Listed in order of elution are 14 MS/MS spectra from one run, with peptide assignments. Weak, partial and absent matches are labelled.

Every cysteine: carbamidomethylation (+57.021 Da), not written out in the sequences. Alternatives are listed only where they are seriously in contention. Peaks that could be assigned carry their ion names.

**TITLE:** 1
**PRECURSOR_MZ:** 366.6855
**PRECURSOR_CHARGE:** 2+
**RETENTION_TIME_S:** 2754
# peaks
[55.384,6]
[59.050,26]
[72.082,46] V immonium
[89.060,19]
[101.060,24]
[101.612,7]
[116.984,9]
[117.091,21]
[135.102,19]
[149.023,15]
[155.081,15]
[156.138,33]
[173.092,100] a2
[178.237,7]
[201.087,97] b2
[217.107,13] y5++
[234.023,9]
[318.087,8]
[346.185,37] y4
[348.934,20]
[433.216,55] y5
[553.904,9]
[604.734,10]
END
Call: AEVSGGGR [0.90]

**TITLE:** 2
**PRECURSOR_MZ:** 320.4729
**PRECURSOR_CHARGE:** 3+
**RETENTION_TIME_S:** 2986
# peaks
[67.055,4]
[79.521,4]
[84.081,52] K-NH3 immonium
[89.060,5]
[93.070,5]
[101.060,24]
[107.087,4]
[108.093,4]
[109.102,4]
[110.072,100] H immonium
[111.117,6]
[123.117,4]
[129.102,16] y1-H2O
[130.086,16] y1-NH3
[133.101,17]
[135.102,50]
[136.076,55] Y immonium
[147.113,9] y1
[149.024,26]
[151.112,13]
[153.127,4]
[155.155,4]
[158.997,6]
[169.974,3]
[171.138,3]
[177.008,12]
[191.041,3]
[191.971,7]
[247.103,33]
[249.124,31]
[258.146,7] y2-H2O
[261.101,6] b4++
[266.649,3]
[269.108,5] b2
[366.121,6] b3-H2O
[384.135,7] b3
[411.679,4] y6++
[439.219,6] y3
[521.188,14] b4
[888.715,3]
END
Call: HMDHYEK [0.98]

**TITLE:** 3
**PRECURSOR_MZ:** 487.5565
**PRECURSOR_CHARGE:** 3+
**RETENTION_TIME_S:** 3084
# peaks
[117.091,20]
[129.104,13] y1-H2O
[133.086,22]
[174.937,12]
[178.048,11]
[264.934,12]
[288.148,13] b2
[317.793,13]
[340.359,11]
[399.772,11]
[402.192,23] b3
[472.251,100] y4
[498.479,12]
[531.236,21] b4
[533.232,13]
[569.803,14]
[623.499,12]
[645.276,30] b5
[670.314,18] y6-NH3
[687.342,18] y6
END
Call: RMNENENTPNNK [0.99]

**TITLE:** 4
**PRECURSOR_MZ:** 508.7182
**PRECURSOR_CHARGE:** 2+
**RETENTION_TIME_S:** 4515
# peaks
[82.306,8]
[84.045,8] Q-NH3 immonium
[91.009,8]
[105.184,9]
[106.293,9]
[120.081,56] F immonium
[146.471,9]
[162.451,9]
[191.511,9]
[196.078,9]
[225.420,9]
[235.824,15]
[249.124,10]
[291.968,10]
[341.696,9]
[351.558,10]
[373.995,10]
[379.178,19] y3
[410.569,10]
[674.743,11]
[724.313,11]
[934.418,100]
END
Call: QTFNM(+15.99)GM(+15.99)R [0.60]

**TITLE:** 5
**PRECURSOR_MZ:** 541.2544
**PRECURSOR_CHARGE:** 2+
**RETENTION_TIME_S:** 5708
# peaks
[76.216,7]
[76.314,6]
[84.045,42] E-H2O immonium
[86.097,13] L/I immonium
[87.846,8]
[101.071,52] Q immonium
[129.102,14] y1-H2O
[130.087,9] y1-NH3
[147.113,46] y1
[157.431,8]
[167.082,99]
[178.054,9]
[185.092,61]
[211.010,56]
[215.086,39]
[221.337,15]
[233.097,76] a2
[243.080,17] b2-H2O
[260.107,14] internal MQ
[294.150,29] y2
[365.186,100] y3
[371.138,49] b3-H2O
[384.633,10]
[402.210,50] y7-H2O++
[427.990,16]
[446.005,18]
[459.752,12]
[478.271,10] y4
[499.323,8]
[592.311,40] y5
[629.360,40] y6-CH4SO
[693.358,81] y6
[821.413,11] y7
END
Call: EMQTNIAM(+15.99)K [0.99]

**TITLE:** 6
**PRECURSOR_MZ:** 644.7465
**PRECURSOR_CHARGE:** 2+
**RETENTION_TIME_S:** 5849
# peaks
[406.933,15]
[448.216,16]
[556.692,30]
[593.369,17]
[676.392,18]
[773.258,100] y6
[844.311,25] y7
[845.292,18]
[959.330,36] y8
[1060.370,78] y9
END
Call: DLTDAGM(+15.99)M(+15.99)DCK [0.90]

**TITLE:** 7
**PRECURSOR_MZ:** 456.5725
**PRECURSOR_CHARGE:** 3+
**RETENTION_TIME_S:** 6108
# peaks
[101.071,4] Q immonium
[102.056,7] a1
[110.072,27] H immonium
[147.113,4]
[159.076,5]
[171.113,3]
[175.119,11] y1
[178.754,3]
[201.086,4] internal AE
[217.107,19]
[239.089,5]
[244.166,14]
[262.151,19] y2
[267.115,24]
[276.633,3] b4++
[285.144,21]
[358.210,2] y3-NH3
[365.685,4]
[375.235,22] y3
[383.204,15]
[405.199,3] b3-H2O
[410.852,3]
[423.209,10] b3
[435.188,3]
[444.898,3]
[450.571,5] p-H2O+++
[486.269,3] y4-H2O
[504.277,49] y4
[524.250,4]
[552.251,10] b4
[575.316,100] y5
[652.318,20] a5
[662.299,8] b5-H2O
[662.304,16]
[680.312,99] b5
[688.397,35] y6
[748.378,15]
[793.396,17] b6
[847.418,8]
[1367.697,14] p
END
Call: ERHEQIAEISR [0.99]

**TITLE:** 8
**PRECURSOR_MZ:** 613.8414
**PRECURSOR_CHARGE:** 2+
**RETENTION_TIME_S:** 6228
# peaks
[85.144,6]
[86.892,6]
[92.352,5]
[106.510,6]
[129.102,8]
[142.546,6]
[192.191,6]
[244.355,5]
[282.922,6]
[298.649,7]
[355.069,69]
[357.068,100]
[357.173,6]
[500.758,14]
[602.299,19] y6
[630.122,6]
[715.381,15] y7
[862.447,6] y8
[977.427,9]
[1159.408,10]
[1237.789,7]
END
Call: KVHFLGQANGR [0.90]

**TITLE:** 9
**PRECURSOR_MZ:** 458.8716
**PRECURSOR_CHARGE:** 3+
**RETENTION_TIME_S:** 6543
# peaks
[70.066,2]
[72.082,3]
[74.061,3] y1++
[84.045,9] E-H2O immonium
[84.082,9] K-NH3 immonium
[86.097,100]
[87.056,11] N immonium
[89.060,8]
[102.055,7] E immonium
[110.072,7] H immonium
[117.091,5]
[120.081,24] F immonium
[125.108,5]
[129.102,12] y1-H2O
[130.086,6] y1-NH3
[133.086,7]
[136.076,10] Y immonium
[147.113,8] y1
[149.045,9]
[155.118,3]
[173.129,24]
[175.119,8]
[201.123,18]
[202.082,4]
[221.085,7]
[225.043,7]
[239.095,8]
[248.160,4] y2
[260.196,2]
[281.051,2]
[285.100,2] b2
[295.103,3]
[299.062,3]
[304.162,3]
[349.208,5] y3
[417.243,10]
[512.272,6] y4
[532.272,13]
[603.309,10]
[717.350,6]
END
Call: M(+15.99)HTNESFYTTK [0.99]
Apparently also in the isolation window: LSNADLER/2 at m/z 459.24, with y1 175.119, b2 201.123, y2 304.162, y3 417.243, y4 532.272, y5 603.309, y6 717.350

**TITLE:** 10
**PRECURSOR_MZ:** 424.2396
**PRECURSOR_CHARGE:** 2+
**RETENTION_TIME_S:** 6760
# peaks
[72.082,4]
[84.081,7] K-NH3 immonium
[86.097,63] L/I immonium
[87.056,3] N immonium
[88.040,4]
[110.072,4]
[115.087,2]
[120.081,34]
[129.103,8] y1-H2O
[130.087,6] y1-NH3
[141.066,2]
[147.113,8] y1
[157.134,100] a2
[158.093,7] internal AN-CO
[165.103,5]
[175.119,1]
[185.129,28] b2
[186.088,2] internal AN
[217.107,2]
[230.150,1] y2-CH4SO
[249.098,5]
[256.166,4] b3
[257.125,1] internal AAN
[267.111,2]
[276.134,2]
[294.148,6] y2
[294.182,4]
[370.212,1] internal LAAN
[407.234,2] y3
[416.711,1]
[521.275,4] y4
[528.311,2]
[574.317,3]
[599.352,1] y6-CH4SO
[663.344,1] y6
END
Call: ALAANLM(+15.99)K [0.99]

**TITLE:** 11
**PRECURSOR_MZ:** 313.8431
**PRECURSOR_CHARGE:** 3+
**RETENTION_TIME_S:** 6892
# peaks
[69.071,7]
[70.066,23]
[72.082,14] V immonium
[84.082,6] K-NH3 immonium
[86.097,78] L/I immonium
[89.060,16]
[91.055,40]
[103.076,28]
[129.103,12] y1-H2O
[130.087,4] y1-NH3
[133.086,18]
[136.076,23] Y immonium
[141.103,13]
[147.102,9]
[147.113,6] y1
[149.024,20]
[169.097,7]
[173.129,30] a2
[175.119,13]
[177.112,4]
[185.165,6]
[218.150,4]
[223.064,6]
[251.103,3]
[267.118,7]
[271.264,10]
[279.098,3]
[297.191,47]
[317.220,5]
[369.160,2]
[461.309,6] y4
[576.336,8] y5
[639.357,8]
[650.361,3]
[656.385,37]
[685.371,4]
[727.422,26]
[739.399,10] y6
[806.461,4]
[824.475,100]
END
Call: SLYDSVKK [0.99]

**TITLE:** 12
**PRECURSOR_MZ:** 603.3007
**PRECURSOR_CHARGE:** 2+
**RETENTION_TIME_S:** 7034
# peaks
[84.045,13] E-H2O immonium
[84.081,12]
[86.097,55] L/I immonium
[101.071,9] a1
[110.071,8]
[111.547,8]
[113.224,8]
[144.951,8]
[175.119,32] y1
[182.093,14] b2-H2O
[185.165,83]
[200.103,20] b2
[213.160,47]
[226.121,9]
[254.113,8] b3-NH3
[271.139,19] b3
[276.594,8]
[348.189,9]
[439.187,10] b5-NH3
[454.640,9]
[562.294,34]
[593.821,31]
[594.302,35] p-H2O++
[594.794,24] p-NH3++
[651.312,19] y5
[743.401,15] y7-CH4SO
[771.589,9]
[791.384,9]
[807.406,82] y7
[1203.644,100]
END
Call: QAAQGVM(+15.99)ESLR [0.99]

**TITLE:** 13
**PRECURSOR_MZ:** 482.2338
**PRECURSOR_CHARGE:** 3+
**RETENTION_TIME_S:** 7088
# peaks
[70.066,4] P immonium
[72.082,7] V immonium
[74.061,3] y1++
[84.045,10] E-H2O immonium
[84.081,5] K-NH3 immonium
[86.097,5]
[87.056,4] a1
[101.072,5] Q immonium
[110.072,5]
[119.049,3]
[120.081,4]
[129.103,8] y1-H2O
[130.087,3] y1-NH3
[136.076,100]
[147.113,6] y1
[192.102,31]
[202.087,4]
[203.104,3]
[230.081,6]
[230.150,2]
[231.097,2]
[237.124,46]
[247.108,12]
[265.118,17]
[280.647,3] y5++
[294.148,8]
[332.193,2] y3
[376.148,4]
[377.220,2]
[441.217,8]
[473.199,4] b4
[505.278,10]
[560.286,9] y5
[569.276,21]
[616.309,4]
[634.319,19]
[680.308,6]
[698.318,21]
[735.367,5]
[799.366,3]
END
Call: NTQEVQANPMANK [0.90]
Apparently also in the isolation window: YTEGAFM(+15.99)K/2 at m/z 481.72, with b2 265.118, y2 294.148, y3 441.217, y5 569.276, y6 698.318, y7 799.366

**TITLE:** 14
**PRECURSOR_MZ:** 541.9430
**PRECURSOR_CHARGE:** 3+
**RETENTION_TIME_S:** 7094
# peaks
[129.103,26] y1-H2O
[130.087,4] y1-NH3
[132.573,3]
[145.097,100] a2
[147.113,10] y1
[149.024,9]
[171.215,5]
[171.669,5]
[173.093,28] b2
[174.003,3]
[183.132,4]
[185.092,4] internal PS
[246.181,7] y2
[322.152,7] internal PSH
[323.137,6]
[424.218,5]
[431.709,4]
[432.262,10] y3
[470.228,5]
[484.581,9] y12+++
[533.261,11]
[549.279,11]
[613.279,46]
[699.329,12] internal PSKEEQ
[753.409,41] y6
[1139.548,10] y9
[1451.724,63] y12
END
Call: TAPSKEEQPSHWVK [0.90]

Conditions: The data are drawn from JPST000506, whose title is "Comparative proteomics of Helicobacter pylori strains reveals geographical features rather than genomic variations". Conditions of this sample: organism: Helicobacter pylori. Peptides were generated by digestion with trypsin.